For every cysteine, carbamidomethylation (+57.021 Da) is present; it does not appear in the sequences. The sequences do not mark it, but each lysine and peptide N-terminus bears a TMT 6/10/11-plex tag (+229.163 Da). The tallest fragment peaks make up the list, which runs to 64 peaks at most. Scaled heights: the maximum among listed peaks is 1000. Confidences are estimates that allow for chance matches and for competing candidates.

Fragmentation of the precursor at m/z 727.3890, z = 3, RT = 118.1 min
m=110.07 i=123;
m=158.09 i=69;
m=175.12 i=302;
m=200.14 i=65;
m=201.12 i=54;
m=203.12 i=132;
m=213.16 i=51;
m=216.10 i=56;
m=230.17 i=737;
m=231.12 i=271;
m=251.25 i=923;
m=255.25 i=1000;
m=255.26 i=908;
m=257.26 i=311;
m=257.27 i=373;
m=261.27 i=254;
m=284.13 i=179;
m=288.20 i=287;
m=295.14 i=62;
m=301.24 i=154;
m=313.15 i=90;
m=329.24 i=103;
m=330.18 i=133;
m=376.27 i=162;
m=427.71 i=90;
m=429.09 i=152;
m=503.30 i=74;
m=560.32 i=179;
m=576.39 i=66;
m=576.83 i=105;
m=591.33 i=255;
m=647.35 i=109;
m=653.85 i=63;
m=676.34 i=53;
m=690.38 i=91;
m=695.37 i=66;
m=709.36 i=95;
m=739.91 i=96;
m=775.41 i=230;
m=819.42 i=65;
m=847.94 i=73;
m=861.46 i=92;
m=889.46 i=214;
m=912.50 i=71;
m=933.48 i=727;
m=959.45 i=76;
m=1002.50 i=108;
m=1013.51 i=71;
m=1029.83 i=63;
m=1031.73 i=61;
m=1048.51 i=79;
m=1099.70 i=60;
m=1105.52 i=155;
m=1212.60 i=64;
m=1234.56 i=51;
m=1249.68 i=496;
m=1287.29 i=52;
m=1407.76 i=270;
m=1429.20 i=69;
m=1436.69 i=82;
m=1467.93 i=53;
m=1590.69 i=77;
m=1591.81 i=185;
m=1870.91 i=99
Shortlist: {"ATTGSQNILDIQPTNIHQ": "likely, 70%"}
Neutral mass: 2179.145 Da
Explained peaks: [(230.17, "cleaved tag"), (933.48, "y8-NH3"), (775.41, "b6"), (889.46, "b7"), (560.32, "b4"), (284.13, "y2"), (110.07, "H immonium"), (647.35, "b5"), (709.36, "y6"), (861.46, "a7"), (1048.51, "y9-NH3"), (503.30, "b3")]

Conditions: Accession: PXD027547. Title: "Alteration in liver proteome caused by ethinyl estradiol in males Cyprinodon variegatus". The origin of the sample is Cyprinodon variegatus. Sample details: run type: fraction series; material: liver; sex: male; TMT mix: 5 ethinyl estradiol 100 ng/L pools and 5 solvent control (DMSO) pools; time: 7 days exposure. Proteolysis: trypsin. The instrument used was LTQ Orbitrap Elite.